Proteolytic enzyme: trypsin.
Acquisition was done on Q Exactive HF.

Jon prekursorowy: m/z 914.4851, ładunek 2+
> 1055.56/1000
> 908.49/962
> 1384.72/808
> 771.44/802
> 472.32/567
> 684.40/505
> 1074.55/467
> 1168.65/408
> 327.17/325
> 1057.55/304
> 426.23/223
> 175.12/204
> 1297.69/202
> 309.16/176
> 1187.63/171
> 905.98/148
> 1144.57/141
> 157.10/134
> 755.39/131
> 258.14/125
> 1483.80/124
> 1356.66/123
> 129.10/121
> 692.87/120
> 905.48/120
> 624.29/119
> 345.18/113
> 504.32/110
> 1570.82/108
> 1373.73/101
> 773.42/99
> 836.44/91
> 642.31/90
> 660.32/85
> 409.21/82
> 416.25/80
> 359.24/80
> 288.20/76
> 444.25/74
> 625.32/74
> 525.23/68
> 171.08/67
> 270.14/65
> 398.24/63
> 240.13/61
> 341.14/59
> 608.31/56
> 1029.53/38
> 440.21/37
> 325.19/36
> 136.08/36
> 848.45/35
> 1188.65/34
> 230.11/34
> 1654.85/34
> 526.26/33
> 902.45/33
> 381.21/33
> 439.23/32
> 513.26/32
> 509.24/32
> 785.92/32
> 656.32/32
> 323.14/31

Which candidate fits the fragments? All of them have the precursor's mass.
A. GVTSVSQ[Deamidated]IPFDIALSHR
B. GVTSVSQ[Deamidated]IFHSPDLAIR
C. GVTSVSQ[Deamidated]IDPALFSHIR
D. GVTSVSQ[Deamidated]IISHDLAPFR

Chosen: B (GVTSVSQ[Deamidated]IFHSPDLAIR). Count of matched b and y ions: 15 for A, 23 for B, 16 for C and 15 for D.

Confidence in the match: 99%
Annotation:
129.10 a2
157.10 b2
175.12 y1
240.13 b3-H2O
258.14 b3
288.20 y2
327.17 b4-H2O
345.18 b4
359.24 y3
416.25 a5
426.23 b5-H2O
444.25 b5
472.32 y4
513.26 b6-H2O
642.31 b7-H2O
660.32 b7
684.40 y6
692.87 y12^2+
755.39 b8-H2O
771.44 y7
785.92 y14^2+
836.44 y15^2+
902.45 b9-H2O
905.48 precursor-H2O^2+
905.98 precursor-NH3^2+
908.49 y8
1055.56 y9
1144.57 b11
1168.65 y10
1297.69 y11
1356.66 b13
1384.72 y12
1483.80 y13
1570.82 y14
1654.85 y15-NH3